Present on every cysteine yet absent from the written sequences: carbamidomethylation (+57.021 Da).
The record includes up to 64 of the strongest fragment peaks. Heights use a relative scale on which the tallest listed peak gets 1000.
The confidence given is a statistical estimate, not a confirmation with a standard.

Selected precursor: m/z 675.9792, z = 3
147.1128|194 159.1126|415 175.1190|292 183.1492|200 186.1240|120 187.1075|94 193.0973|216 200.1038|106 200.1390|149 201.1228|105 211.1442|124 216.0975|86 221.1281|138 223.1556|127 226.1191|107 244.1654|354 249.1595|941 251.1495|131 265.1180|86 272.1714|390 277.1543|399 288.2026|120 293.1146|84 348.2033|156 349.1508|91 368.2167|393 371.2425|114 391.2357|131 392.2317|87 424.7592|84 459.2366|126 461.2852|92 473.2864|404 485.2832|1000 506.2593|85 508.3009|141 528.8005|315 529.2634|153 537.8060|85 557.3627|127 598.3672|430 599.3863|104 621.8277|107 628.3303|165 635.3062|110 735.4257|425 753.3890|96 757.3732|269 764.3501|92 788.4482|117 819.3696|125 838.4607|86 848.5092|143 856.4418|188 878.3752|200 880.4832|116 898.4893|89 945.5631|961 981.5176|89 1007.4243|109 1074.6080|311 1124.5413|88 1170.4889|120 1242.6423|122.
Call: KDEGVVEVYENEEDFPK
Certainty: confident, 99%
Modified residues: none
Formula: C89H132N20O34
Calculated mass: 2024.9215 Da
Mass error: -2.8 ppm
Bonds covered: 12 of 16
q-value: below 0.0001
From protein: Uncharacterized protein (DPMN_044579, A0A9D4HYY8)
Position in protein: 34-50
Organism: Dreissena polymorpha
Observed mass: 2024.916 Da
Order not fixed by the main ion series: K1-V5
Assigned peaks: {"147.1128": "y1", "244.1654": "y2", "391.2357": "y3", "506.2593": "y4", "635.3062": "y5", "764.3501": "y6", "878.3752": "y7", "1007.4243": "y8", "1170.4889": "y9", "529.2634": "b5", "628.3303": "b6", "757.3732": "b7", "856.4418": "b8", "226.1191": "b2-18"}

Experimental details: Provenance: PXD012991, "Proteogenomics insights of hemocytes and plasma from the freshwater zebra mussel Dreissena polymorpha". Species: Dreissena polymorpha. Proteins run briefly into SDS-PAGE, excised as a single band, trypsin digested; peptides analysed by LC-MS/MS on a Q Exactive HF. The protease here was trypsin.